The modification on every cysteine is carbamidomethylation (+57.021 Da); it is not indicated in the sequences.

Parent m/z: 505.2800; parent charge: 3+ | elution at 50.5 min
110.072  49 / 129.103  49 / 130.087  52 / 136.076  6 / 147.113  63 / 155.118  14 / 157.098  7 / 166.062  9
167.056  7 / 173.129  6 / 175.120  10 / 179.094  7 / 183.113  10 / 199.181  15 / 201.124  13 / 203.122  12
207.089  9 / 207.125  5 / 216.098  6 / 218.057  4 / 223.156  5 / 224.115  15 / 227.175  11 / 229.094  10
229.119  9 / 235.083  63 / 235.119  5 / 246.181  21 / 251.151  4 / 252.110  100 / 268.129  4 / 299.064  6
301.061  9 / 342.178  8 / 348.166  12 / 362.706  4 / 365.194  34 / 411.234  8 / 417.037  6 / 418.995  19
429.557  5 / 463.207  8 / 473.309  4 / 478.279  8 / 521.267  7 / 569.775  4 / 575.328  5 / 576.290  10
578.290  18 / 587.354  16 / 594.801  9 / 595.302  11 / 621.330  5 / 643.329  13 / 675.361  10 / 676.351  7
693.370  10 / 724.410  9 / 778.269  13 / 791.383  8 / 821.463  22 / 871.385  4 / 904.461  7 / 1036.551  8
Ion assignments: {"147.11": "y1", "246.18": "y2", "473.31": "y4", "587.35": "y5", "724.41": "y6", "362.71": "y6++", "821.46": "y7", "411.23": "y7++", "1036.55": "y9", "575.33": "y10++", "252.11": "b2", "365.19": "b3", "478.28": "b4", "693.37": "b6", "521.27": "b9++", "578.29": "b10++", "129.10": "y1-H2O", "130.09": "y1-NH3", "235.08": "b2-NH3", "348.17": "b3-NH3", "675.36": "b6-H2O", "676.35": "b6-NH3", "569.78": "b10-NH3++", "224.12": "a2", "199.18": "int(LL-CO)", "207.13": "int(PH-CO)", "216.10": "int(TN)", "223.16": "int(HL-CO)", "227.18": "int(LL)", "229.09": "int(NN)", "235.12": "int(PH)", "251.15": "int(HL)", "342.18": "int(NNI)", "463.21": "int(NPHN)", "576.29": "int(PHNNI)", "110.07": "imm. H"}
Leading candidate: NHLLTNPHNNIVK (prob. 99%)
Molecular formula: C66H108N22O19; Share of listed intensity explained: 74%; Cleavages seen: 10 of 12; From protein: Uncharacterized protein (LtaPh_2005600, A0A640KEI6); Organism: Leishmania tarentolae; Observed mass: 1512.818 Da; Order taken from the database: N1-H2, T5-N6

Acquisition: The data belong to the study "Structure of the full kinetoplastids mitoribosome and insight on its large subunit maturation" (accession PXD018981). Species listed for the study: Leishmania tarentolae and Trypanosoma cruzi cruzi. Enzyme: trypsin. Run on Q Exactive.